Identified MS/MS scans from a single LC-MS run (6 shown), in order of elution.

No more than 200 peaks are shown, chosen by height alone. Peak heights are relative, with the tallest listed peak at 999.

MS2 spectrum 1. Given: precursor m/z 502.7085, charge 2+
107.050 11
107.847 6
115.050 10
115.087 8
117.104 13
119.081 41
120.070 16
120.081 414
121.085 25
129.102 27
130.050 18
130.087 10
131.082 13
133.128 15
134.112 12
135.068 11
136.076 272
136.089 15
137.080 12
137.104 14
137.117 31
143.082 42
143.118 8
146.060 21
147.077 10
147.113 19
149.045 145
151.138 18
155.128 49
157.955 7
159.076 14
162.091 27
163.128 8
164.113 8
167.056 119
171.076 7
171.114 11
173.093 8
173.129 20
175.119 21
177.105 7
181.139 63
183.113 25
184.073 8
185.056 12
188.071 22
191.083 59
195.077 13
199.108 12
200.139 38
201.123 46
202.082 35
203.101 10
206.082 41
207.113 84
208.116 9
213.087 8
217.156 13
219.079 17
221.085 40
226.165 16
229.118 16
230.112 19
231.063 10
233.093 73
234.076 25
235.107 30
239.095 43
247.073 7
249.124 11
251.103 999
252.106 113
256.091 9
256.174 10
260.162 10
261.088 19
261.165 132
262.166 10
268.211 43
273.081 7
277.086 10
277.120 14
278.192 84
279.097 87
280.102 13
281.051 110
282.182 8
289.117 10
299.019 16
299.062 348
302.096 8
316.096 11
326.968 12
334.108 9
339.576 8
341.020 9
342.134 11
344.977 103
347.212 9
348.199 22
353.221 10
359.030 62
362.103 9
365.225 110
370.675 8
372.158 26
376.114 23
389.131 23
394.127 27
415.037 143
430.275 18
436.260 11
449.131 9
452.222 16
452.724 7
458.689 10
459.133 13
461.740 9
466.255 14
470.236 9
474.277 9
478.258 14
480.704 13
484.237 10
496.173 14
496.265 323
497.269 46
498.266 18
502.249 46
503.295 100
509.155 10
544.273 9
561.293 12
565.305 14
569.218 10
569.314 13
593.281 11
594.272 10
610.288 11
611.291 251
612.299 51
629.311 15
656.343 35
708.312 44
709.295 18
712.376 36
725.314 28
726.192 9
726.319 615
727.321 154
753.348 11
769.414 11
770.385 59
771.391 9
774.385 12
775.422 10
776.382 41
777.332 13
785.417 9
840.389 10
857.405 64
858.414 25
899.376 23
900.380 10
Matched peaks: 181.139 -> y1, 278.192 -> y2, 365.225 -> y3, 496.265 -> y4, 611.291 -> y5, 726.319 -> y6, 279.097 -> b2, 394.127 -> b3, 509.155 -> b4, 163.128 -> y1-H2O, 164.113 -> y1-NH3, 261.165 -> y2-NH3, 347.212 -> y3-H2O, 348.199 -> y3-NH3, 478.258 -> y4-H2O, 593.281 -> y5-H2O, 708.312 -> y6-H2O, 709.295 -> y6-NH3, 261.088 -> b2-H2O, 376.114 -> b3-H2O, 251.103 -> a2, 191.083 -> int(MS-CO), 219.079 -> int(MS), 231.063 -> int(DD), 247.073 -> int(DM), 316.096 -> int(DMS-H2O), 334.108 -> int(DMS), 362.103 -> int(DDM), 449.131 -> int(DDMS), 136.076 -> Imm-Y, 137.080 -> Imm-Y iso1, 252.106 -> a2 iso1, 262.166 -> y2-NH3 iso1, 280.102 -> b2 iso1, 497.269 -> y4 iso1, 612.299 -> y5 iso1, 727.321 -> y6 iso1
Rank 1: DYDDMSPR(+6.02), probability 0.99
Modifications: a heavy SILAC label on R8 | Matched intensity: 49%

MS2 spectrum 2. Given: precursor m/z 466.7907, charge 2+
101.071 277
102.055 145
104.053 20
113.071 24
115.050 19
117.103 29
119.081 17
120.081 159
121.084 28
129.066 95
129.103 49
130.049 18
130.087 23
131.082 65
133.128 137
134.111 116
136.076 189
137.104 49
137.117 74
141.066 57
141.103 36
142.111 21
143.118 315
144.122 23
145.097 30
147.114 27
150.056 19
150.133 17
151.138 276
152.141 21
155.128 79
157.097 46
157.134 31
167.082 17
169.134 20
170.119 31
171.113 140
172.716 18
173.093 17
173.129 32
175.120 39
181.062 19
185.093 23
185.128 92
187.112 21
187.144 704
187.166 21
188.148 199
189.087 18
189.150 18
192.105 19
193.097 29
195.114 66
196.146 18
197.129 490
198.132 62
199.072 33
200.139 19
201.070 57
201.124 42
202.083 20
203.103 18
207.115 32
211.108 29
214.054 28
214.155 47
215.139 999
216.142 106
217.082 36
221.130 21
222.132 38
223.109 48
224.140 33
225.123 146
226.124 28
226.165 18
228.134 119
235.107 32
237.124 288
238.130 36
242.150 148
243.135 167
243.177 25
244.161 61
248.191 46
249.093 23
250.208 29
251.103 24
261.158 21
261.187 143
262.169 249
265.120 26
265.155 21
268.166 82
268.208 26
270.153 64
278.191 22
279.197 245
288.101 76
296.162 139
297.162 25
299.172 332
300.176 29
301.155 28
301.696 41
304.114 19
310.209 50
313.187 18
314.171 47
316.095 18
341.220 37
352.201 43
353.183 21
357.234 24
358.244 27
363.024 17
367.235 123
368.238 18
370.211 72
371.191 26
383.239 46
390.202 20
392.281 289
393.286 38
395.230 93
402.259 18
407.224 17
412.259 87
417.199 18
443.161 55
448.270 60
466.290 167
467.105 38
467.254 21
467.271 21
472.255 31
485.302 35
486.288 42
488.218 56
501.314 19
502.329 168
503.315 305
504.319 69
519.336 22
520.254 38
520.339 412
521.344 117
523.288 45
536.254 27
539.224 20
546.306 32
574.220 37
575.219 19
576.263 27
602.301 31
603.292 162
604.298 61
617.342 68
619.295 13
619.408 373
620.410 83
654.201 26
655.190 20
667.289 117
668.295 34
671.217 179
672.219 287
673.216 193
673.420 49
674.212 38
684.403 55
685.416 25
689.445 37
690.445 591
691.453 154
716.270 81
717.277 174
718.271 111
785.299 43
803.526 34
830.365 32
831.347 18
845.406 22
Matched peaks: 151.138 -> y1, 279.197 -> y2, 392.281 -> y3, 520.339 -> y4, 619.408 -> y5, 310.209 -> y5++, 690.445 -> y6, 803.526 -> y7, 243.135 -> b2, 314.171 -> b3, 133.128 -> y1-H2O, 134.111 -> y1-NH3, 261.187 -> y2-H2O, 262.169 -> y2-NH3, 502.329 -> y4-H2O, 503.315 -> y4-NH3, 301.696 -> y5-NH3++, 673.420 -> y6-NH3, 225.123 -> b2-H2O, 296.162 -> b3-H2O, 395.230 -> b4-H2O, 523.288 -> b5-H2O, 102.055 -> a1, 215.139 -> a2, 299.172 -> int(AVQ), 341.220 -> int(VQI), 370.211 -> int(QIQ), 412.259 -> int(LAVQ), 101.071 -> Imm-Q, 152.141 -> y1 iso1, 216.142 -> a2 iso1, 226.124 -> b2-H2O iso1, 300.176 -> int(AVQ) iso1, 393.286 -> y3 iso1, 504.319 -> y4-NH3 iso1, 521.344 -> y4 iso1, 620.410 -> y5 iso1, 691.453 -> y6 iso1
Rank 1: ELAVQIQK(+4.03), probability 0.99
Modifications: a SILAC label on K8 | Matched intensity: 44%

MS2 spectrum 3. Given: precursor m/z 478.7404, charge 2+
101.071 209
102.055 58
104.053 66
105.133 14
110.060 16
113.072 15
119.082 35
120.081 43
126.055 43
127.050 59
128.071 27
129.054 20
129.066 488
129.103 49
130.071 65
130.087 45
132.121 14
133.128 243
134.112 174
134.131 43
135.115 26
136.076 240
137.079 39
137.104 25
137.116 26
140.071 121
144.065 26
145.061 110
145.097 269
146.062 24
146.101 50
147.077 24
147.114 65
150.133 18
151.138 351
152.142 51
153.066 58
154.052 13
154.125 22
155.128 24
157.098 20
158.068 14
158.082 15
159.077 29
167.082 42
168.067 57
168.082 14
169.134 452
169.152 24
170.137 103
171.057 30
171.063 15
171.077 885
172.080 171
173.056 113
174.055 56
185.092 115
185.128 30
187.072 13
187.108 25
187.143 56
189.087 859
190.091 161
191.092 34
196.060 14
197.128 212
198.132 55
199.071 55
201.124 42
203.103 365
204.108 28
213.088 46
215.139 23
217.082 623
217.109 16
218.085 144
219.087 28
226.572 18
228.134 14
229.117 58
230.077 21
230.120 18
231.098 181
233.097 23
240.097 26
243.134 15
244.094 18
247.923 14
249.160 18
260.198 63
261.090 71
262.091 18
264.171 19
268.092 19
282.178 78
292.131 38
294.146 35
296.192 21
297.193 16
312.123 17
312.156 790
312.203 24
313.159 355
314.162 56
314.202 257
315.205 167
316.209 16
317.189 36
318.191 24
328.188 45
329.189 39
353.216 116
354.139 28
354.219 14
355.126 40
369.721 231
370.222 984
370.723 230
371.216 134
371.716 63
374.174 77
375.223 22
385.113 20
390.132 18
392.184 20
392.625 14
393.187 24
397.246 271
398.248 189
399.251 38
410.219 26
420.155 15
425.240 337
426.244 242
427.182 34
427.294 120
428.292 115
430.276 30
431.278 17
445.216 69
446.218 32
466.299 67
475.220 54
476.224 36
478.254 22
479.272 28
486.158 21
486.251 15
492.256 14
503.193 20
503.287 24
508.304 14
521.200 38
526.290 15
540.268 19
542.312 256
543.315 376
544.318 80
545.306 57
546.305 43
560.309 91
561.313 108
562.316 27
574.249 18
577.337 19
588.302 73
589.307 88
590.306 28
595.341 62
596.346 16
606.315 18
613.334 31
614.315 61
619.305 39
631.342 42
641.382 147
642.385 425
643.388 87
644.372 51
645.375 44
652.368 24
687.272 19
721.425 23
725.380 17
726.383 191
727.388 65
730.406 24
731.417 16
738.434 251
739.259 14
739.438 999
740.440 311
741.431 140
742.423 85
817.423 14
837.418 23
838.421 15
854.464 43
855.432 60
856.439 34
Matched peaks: 151.138 -> y1, 282.178 -> y2, 353.216 -> y3, 466.299 -> y4, 595.341 -> y5, 726.383 -> y6, 855.432 -> y7, 231.098 -> b2, 133.128 -> y1-H2O, 134.112 -> y1-NH3, 577.337 -> y5-H2O, 837.418 -> y7-H2O, 213.088 -> b2-H2O, 203.103 -> a2, 102.055 -> Imm-E, 104.053 -> Imm-M, 134.131 -> y1-H2O iso1, 135.115 -> y1-NH3 iso1, 152.142 -> y1 iso1, 204.108 -> a2 iso1, 354.219 -> y3 iso1, 596.346 -> y5 iso1, 727.388 -> y6 iso1, 838.421 -> y7-H2O iso1, 856.439 -> y7 iso1
Rank 1: TEMEIAMK(+4.03), probability 0.90
Modifications: a SILAC label on K8 | Matched intensity: 12%

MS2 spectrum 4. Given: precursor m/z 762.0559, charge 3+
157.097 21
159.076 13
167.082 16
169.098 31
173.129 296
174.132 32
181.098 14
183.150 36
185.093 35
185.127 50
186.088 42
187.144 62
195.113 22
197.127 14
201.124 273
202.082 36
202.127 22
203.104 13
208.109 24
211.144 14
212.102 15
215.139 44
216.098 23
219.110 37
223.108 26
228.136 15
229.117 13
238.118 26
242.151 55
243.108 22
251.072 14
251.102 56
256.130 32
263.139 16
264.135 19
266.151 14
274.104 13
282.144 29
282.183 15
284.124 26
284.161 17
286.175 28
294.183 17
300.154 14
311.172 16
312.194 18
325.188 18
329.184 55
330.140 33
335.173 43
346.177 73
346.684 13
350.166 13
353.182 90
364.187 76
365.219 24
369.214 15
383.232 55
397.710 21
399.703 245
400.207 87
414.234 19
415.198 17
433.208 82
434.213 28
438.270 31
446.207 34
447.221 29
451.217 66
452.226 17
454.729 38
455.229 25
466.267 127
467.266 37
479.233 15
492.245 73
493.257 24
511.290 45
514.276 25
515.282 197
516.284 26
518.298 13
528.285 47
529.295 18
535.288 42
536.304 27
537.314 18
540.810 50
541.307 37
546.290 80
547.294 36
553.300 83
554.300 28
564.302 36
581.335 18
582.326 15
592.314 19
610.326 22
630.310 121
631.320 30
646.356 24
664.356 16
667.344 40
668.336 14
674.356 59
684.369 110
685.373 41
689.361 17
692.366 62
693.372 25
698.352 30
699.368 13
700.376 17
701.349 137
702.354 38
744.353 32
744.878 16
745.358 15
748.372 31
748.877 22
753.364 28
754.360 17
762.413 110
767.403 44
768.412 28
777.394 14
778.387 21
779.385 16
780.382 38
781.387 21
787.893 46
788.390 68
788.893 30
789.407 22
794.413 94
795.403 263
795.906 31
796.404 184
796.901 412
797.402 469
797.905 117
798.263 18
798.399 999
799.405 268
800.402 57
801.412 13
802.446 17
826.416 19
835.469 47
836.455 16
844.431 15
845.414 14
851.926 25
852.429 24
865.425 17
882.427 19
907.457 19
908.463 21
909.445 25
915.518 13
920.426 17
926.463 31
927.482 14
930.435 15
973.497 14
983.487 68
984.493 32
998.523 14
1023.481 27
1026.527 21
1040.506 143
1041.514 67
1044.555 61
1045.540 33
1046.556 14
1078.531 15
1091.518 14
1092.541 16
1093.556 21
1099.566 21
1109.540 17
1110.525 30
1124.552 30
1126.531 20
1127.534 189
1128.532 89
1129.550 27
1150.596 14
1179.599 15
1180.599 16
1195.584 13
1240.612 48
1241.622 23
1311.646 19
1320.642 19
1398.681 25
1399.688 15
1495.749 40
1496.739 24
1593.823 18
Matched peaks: 185.127 -> y1, 286.175 -> y2, 414.234 -> y3, 515.282 -> y4, 630.310 -> y5, 701.349 -> y6, 798.399 -> y7, 399.703 -> y7++, 926.463 -> y8, 983.487 -> y9, 492.245 -> y9++, 1040.506 -> y10, 1127.534 -> y11, 1240.612 -> y12, 1311.646 -> y13, 1398.681 -> y14, 1495.749 -> y15, 748.372 -> y15++, 796.901 -> y16++, 201.124 -> b2, 364.187 -> b3, 451.217 -> b4, 564.302 -> b5, 692.366 -> b6, 789.407 -> b7, 973.497 -> b9, 780.382 -> y7-H2O, 454.729 -> y8-H2O++, 1023.481 -> y10-NH3, 787.893 -> y16-H2O++, 788.390 -> y16-NH3++, 851.926 -> y17-H2O++, 346.177 -> b3-H2O, 433.208 -> b4-H2O, 546.290 -> b5-H2O, 674.356 -> b6-H2O, 1026.527 -> b10-H2O, 173.129 -> a2, 157.097 -> int(PS-CO), 159.076 -> int(SA), 167.082 -> int(PS-H2O), 169.098 -> int(PA), 185.093 -> int(PS), 186.088 -> int(GQ), 195.113 -> int(PP), 202.082 -> int(SGG), 223.108 -> int(YS-CO), 238.118 -> int(PSA-H2O), 242.151 -> int(LQ), 243.108 -> int(GGQ), 251.102 -> int(YS), 256.130 -> int(PSA), 263.139 -> int(VY), 264.135 -> int(PPS-H2O), 282.144 -> int(PPS), 284.124 -> int(PAD), 311.172 -> int(SLQ-H2O), 329.184 -> int(SLQ), 330.140 -> int(SGGQ), 353.182 -> int(PPSA), 369.214 -> int(PSAL), 466.267 -> int(PPSAL), 553.300 -> int(PPSALS), 174.132 -> a2 iso1, 202.127 -> b2 iso1, 400.207 -> y7++ iso1, 434.213 -> b4-H2O iso1, 455.229 -> y8-H2O++ iso1, 467.266 -> int(PPSAL) iso1, 516.284 -> y4 iso1, 547.294 -> b5-H2O iso1, 554.300 -> int(PPSALS) iso1, 693.372 -> b6 iso1, 702.354 -> y6 iso1, 748.877 -> y15++ iso1, 781.387 -> y7-H2O iso1, 788.893 -> y16-NH3++ iso1, 797.402 -> y16++ iso1, 797.905 -> y16++ iso2, 799.405 -> y7 iso1, 800.402 -> y7 iso2, 801.412 -> y7 iso3, 852.429 -> y17-H2O++ iso1, 984.493 -> y9 iso1, 1041.514 -> y10 iso1, 1128.532 -> y11 iso1, 1241.622 -> y12 iso1, 1399.688 -> y14 iso1
Rank 1: TVYSLQPPSALSGGQPADTQTR(+10.01), probability 0.99
Modifications: a heavy SILAC label on R22 | Matched intensity: 68%

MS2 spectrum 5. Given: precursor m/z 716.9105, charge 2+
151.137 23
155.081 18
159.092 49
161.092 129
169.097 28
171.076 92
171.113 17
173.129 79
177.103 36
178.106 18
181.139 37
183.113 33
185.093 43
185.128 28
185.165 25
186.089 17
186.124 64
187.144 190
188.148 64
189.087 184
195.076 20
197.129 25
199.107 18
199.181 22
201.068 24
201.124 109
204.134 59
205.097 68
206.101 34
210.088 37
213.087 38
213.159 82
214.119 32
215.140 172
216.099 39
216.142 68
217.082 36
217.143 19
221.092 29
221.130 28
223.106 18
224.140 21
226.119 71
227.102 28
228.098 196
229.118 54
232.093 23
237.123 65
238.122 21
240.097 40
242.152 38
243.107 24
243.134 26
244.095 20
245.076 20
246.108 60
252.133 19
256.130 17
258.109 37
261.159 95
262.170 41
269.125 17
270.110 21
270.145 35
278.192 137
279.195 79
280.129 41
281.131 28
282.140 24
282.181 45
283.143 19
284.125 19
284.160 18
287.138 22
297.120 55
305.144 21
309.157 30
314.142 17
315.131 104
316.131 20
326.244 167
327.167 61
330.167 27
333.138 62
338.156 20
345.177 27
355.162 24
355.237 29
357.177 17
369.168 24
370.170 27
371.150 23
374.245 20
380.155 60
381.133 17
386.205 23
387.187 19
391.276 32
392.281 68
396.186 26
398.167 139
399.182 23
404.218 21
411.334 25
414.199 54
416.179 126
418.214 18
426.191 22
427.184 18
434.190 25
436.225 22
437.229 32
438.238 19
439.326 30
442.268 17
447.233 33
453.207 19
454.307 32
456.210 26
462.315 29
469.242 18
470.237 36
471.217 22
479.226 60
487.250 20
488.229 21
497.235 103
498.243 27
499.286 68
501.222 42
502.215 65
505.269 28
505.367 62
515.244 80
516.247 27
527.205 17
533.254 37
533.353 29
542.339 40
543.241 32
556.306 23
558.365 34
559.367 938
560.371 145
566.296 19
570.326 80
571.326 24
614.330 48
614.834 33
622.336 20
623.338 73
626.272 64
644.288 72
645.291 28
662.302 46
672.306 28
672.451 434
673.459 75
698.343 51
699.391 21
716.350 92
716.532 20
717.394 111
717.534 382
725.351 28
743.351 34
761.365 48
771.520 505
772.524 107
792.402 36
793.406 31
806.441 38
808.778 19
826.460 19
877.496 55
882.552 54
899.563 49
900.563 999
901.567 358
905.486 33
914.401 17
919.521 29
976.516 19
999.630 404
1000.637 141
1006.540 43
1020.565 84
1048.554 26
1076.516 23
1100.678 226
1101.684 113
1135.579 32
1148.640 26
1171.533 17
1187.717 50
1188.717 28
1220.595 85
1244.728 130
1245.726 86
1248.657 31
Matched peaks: 181.139 -> y1, 278.192 -> y2, 391.276 -> y3, 462.315 -> y4, 559.367 -> y5, 672.451 -> y6, 771.520 -> y7, 900.563 -> y8, 999.630 -> y9, 1100.678 -> y10, 1187.717 -> y11, 1244.728 -> y12, 189.087 -> b2, 246.108 -> b3, 333.138 -> b4, 434.190 -> b5, 533.254 -> b6, 662.302 -> b7, 761.365 -> b8, 542.339 -> y5-NH3, 882.552 -> y8-H2O, 442.268 -> y8-NH3++, 171.076 -> b2-H2O, 228.098 -> b3-H2O, 315.131 -> b4-H2O, 416.179 -> b5-H2O, 515.244 -> b6-H2O, 644.288 -> b7-H2O, 743.351 -> b8-H2O, 161.092 -> a2, 305.144 -> a4, 169.097 -> int(PA), 173.129 -> int(TV-CO), 183.113 -> int(TV-H2O), 185.128 -> int(AL), 185.165 -> int(VI-CO), 201.124 -> int(TV), 213.159 -> int(VI), 229.118 -> int(VE), 232.093 -> int(SGS), 282.181 -> int(IPA), 330.167 -> int(TVE), 345.177 -> int(GSTV), 316.131 -> b4-H2O iso1, 516.247 -> b6-H2O iso1, 560.371 -> y5 iso1, 645.291 -> b7-H2O iso1, 673.459 -> y6 iso1, 772.524 -> y7 iso1, 901.567 -> y8 iso1, 1000.637 -> y9 iso1, 1101.684 -> y10 iso1, 1188.717 -> y11 iso1, 1245.726 -> y12 iso1
Rank 1: TSGSTVEVIPALPR(+6.02), probability 0.99
Modifications: a heavy SILAC label on R14 | Matched intensity: 54%

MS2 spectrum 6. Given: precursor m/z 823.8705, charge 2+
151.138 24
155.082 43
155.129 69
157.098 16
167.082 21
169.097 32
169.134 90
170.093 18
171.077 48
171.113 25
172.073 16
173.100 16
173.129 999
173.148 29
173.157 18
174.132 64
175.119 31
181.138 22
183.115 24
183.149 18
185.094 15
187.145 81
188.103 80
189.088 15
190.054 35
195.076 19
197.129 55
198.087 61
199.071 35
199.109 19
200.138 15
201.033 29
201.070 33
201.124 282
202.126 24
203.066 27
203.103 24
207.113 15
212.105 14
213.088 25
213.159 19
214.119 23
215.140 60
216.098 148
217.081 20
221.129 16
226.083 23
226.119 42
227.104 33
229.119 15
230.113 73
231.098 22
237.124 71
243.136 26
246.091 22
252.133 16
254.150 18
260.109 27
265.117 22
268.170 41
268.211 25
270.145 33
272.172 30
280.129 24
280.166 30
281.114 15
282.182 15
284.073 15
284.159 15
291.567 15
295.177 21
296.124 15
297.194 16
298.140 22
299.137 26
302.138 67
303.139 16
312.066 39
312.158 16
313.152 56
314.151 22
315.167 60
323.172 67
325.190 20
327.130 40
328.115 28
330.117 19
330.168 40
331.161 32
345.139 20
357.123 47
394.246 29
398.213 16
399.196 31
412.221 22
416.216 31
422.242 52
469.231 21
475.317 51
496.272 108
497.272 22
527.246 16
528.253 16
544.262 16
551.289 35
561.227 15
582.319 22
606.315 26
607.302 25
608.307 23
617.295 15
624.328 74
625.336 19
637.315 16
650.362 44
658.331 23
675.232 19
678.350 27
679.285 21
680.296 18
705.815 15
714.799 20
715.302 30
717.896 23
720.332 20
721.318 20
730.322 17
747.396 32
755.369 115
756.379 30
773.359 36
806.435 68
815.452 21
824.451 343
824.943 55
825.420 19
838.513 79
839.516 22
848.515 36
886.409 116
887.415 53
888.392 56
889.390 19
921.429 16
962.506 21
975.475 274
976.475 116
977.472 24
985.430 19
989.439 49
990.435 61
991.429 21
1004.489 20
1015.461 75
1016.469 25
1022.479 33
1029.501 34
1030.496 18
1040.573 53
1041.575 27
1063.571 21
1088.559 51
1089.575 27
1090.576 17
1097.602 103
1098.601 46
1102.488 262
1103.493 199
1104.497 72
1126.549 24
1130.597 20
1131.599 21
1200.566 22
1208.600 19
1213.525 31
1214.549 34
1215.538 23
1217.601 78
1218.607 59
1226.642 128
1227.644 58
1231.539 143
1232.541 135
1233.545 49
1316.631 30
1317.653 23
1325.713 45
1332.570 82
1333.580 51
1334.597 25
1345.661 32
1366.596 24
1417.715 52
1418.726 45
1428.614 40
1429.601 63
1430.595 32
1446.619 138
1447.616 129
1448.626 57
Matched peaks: 155.129 -> y1, 268.211 -> y2, 496.272 -> y3, 624.328 -> y4, 755.369 -> y5, 886.409 -> y6, 1015.461 -> y7, 1102.488 -> y8, 1231.539 -> y9, 1332.570 -> y10, 1446.619 -> y11, 773.359 -> y12++, 201.124 -> b2, 315.167 -> b3, 416.216 -> b4, 606.315 -> y4-H2O, 607.302 -> y4-NH3, 1213.525 -> y9-H2O, 1428.614 -> y11-H2O, 1429.601 -> y11-NH3, 714.799 -> y11-H2O++, 715.302 -> y11-NH3++, 183.115 -> b2-H2O, 298.140 -> b3-NH3, 399.196 -> b4-NH3, 527.246 -> b5-H2O, 173.129 -> a2, 188.103 -> int(NT-CO), 189.088 -> int(ES-CO), 198.087 -> int(NT-H2O), 199.071 -> int(ES-H2O), 203.103 -> int(TE-CO), 213.088 -> int(TE-H2O), 214.119 -> int(VN), 216.098 -> int(NT), 217.081 -> int(ES), 231.098 -> int(TE), 260.109 -> int(MQ), 327.130 -> int(NTE-H2O), 345.139 -> int(NTE), 357.123 -> int(QC[+125.0477]), 174.132 -> a2 iso1, 202.126 -> b2 iso1, 497.272 -> y3 iso1, 625.336 -> y4 iso1, 756.379 -> y5 iso1, 887.415 -> y6 iso1, 1016.469 -> y7 iso1, 1103.493 -> y8 iso1, 1104.497 -> y8 iso2, 1232.541 -> y9 iso1, 1233.545 -> y9 iso2, 1333.580 -> y10 iso1, 1430.595 -> y11-NH3 iso1, 1447.616 -> y11 iso1, 1448.626 -> y11 iso2
Rank 1: TVNTESEMMQC[+125.0477]LK[+8.0142], probability 0.90

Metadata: The sample comes from Homo sapiens. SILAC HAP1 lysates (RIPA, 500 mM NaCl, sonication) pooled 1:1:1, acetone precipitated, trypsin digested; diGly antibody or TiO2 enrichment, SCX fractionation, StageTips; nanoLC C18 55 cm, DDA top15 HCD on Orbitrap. The sample: strain: HAP1; material: cells; dose: 5 µM; time: 4 hours; extract: diGly (ubiquitin remnant) peptide enrichment. The digestion used trypsin. The fragmentation method was HCD, and the measurements were made on Q Exactive Plus.